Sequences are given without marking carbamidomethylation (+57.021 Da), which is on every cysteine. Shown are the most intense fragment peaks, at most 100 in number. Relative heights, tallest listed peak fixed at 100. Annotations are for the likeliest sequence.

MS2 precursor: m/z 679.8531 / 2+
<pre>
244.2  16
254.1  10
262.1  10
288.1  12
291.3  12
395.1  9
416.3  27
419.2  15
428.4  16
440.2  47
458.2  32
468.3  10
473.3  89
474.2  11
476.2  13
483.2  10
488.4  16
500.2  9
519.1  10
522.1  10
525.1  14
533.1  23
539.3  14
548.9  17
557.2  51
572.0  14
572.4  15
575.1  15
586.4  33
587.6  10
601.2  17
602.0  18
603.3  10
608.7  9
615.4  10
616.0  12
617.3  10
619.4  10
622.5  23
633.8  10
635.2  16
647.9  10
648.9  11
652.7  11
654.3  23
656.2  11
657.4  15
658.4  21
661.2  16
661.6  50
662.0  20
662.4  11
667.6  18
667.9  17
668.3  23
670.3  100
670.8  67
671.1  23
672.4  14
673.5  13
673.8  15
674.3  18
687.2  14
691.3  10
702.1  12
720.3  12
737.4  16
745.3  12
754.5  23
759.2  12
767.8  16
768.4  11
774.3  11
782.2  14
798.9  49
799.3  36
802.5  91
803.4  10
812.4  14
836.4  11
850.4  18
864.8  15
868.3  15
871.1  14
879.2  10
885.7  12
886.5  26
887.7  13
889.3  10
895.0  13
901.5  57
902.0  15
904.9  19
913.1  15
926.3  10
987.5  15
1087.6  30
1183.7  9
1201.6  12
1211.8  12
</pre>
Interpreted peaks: a3 (244.2), b3-H2O (254.1), y2 (288.1), y3 (416.3), b4-H2O (440.2), b4 (458.2), y4 (473.3), y4 13C (474.2), b5-H2O (539.3), b5 (557.2), y5 (586.4), y5 13C (587.6), y11++ (615.4), b6-H2O (654.3), prec-H2O++ (670.8), b6 (672.4), y7 (802.5), y7 13C (803.4), b8 (886.5), y8 (901.5), y9 (1087.6)
Best match: EAAWVDTIGQLR 99%
PTMs: none | Molecular formula: C60H95N17O19 | Calculated mass: 1357.6990 Da | Error: -5.4 ppm | Backbone bonds with an ion: 9 of 11 | Source protein: Rab-GAP TBC domain-containing protein (AB1Y20_011645, A0AB34IJN8) | Protein's organism: Prymnesium parvum | Observed mass: 1357.692 Da | Order not fixed by the main ion series: L11-R12

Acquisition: Sample origin: Prymnesium parvum. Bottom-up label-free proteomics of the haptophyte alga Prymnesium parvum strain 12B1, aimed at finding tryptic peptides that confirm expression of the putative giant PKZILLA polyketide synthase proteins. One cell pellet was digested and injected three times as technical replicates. The protein sample was treated with trypsin for digestion. Fragment spectra were generated by CID and measured on Orbitrap Fusion. MS2 resolution: low (0.5 m/z tolerance).